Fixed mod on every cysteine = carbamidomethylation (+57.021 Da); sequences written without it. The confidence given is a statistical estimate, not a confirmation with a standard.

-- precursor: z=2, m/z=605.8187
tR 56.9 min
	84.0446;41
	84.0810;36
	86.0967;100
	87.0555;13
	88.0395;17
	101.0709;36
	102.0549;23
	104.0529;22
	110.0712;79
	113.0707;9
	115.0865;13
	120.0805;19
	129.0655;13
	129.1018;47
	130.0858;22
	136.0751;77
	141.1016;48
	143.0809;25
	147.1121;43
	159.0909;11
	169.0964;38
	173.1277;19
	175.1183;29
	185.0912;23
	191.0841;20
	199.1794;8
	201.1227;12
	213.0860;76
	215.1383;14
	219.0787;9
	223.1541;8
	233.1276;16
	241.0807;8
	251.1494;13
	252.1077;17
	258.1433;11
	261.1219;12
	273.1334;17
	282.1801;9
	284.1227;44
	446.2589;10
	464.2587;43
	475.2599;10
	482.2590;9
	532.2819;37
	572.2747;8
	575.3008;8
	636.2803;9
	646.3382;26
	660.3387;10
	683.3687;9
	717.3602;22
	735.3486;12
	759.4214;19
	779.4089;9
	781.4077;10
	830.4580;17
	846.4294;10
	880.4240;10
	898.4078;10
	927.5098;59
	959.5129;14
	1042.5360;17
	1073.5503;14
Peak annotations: 147.1121: y1 +K, 446.2589: y4 +IGE, 575.3008: y5 +E, 646.3382: y6 +A, 759.4214: y7 +I, 830.4580: y8 +A, 927.5098: y9 +P, 464.2587: y9++, 1042.5360: y10 +D, 169.0964: b2 +AP, 284.1227: b3 +D, 129.1018: y1-H2O, 130.0858: y1-NH3, 258.1433: y2-H2O, 141.1016: a2, 282.1801: int PAI, 482.2590: int PAIAE, 84.0446: Imm-E-H2O, 84.0810: Imm-K-NH3, 86.0967: Imm-L/I, 88.0395: Imm-D, 102.0549: Imm-E
Potential peptides: {"APDPAIAEIGEK": 0.99}
Modifications: none | Theoretical neutral mass: 1209.6241 Da | Matched intensity: 46% | Observed mass: 1209.623 Da

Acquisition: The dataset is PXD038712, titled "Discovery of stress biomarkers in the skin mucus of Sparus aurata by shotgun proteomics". The sample derives from Sparus aurata. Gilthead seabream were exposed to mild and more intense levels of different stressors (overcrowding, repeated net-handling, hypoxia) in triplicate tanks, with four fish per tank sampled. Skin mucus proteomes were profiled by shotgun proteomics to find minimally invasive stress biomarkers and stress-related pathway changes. Digestion protease: trypsin. Instrument of acquisition: Q Exactive.